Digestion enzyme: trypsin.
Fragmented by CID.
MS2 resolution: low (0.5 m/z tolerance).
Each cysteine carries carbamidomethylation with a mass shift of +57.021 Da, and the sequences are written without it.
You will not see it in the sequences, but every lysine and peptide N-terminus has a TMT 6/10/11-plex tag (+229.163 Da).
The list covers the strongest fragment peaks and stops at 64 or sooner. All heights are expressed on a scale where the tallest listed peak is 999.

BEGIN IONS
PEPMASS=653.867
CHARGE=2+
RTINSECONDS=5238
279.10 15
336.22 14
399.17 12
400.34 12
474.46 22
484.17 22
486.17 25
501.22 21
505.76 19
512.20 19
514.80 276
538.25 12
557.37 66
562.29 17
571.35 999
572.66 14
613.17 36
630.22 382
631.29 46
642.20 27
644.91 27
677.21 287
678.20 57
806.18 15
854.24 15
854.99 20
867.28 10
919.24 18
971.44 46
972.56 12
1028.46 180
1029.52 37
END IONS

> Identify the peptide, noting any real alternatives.
#1 GITEPPFGIF	99%

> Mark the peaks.
279.10 is y2 | 484.17 is b3-17 | 501.22 is b3 | 613.17 is b4-17 | 630.22 is b4 | 631.29 is b4 iso1 | 644.91 is precursor-18(2+) | 677.21 is y6 | 678.20 is y6 iso1 | 971.44 is b7 | 972.56 is b7 iso1 | 1028.46 is b8 | 1029.52 is b8 iso1

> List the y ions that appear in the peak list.
y2 and y6.

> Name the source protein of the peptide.
Desmoglein-2 (DSG2, Q14126), residues 93 to 102.

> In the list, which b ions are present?
b3, b4, b7 and b8.

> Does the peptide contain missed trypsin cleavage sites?
Missed cleavages: none.